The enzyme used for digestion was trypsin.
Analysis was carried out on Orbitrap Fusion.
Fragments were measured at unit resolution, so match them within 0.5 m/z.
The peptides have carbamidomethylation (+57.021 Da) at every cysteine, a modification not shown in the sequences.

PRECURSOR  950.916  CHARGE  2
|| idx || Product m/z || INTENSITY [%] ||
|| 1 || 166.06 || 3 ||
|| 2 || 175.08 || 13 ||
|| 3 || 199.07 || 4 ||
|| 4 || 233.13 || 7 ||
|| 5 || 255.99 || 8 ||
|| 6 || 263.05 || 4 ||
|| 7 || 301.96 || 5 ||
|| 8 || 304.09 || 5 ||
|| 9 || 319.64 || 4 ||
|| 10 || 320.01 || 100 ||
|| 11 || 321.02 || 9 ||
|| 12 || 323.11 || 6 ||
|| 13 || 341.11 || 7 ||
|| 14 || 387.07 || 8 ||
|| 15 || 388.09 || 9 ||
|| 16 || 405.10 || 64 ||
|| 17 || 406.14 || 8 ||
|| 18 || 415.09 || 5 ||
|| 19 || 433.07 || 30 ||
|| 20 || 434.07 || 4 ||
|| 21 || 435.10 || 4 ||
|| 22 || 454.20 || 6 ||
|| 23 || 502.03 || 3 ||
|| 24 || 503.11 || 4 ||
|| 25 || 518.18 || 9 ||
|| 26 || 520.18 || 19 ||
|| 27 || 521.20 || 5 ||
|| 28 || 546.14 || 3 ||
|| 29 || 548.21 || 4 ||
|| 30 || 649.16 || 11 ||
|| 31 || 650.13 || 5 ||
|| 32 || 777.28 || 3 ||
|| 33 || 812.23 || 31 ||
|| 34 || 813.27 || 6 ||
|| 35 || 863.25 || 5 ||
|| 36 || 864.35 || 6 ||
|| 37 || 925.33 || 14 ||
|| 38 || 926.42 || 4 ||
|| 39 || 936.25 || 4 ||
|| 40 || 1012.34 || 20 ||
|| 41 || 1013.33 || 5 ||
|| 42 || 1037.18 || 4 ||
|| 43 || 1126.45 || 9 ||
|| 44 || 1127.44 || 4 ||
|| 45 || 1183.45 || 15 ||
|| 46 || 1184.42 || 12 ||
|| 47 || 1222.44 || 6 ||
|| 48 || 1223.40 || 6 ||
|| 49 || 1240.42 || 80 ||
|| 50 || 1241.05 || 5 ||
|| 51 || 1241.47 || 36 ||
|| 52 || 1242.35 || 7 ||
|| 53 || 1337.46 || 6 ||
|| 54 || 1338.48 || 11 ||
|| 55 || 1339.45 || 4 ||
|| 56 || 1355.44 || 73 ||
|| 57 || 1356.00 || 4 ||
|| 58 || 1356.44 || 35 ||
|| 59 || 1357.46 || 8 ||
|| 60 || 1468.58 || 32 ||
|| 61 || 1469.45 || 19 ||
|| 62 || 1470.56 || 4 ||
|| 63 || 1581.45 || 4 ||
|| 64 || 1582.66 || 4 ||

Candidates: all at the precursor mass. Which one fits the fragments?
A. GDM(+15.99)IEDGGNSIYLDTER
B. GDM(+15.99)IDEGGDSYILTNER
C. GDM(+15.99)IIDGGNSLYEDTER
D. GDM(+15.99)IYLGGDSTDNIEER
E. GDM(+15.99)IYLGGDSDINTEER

It's C: GDM(+15.99)IIDGGNSLYEDTER.

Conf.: 99%
Fragment ions:
320.01 b3
1240.42 y11
1355.44 y12
405.10 y3
1468.58 y13
812.23 y6
433.07 b4
1012.34 y8
1469.45 y13 M+1
520.18 y4
1183.45 y10
925.33 y7
175.08 y1
1184.42 y10 M+1
649.16 y5
1338.48 y12-NH3
388.09 y3-NH3
518.18 a5
1126.45 y9
406.14 y3 M+1
387.07 y3-H2O
1223.40 y11-NH3
1337.46 y12-H2O
813.27 y6 M+1
1222.44 y11-H2O
1013.33 y8 M+1
301.96 b3-H2O
521.20 y4 M+1
415.09 b4-H2O
650.13 y5 M+1
304.09 y2
926.42 y7 M+1
1127.44 y9 M+1
434.07 b4 M+1
1339.45 y12-NH3 M+1
503.11 y4-NH3
546.14 b5
502.03 y4-H2O